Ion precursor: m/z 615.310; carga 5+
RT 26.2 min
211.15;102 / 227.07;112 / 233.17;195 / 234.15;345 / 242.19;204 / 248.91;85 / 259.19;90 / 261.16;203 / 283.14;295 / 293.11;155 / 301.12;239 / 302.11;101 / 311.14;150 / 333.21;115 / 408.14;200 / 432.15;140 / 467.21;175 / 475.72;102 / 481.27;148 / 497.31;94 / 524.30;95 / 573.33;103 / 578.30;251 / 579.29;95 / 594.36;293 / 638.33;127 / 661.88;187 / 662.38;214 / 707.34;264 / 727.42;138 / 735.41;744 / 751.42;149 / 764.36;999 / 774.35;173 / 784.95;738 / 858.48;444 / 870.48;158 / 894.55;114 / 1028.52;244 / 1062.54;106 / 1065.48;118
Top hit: LKKPDQAIKGDQFVFYEDWGENMVSK [99%]
PTMs: none | Elemental formula: C140H210N34O42S | Intensity explained: 72% | Bonds covered: 14 of 25 | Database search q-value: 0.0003 | From protein: Acylamino-acid-releasing enzyme (APEH, P13798) | Location: 194-219
Peak identities: 764.36 [y7] | 735.41 [b13++] | 784.95 [b14++] | 858.48 [b15++] | 234.15 [y2] | 283.14 [internal-FY-CO] | 707.34 [y6] | 578.30 [y5] | 301.12 [internal-GDQ] | 662.38 [b12++ M+1] | 242.19 [b2] | 261.16 [b7+++] | 408.14 [internal-YED] | 661.88 [b12++] | 467.21 [y8-NH3++] | 293.11 [internal-YE] | 311.14 [internal-FY] | 432.15 [internal-GENM] | 1065.48 [y9] | 333.21 [y3] | 894.55 [b8] | 475.72 [y8++] | 302.11 [internal-DW]

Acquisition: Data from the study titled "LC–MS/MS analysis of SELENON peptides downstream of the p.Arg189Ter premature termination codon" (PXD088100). The sample is from Homo sapiens. Experimental condition: strain: HEK293; material: cultured cells; genotype: expressing SELENON R189* nonsense variant (FLAG-tagged); treatment: sodium selenite; dose: 1 µM; extract: FLAG immunoprecipitation, gel-separated. Protease for the digest: trypsin. The instrument was Q Exactive, and the fragmentation method was HCD.